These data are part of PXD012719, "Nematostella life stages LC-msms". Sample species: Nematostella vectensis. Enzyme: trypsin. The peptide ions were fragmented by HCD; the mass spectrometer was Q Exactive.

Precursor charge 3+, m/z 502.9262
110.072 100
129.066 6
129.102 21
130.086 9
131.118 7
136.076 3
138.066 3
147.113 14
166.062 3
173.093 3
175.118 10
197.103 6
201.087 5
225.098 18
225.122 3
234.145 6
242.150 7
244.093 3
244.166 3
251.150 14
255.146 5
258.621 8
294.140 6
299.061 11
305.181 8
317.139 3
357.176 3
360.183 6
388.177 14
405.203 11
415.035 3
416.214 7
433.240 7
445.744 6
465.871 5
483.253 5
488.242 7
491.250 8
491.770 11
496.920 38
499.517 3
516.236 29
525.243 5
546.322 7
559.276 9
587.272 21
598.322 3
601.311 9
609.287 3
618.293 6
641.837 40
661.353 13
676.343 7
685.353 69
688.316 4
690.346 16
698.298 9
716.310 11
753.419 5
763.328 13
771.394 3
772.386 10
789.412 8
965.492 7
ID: HSSNVPAGRPMTPR
ID confidence: 99%
Share of listed intensity explained: 48% | Bonds covered: 7 of 13 | Measured neutral mass: 1505.757 Da | Order not fixed by the main ion series: N4-V5, P6-R9, P10-T12
Labelled peaks: {"110.07": "immonium H", "129.07": "internal-AG", "175.12": "y1", "197.10": "a2", "225.10": "b2", "255.15": "y2-17", "483.25": "y9-17^2", "491.77": "y9^2", "496.92": "precursor-18^3", "525.24": "b5", "598.32": "y11^2", "601.31": "y5", "609.29": "b12-18^2", "618.29": "b12^2", "641.84": "y12^2", "676.34": "y13-18^2", "685.35": "y13^2", "965.49": "y9-17"}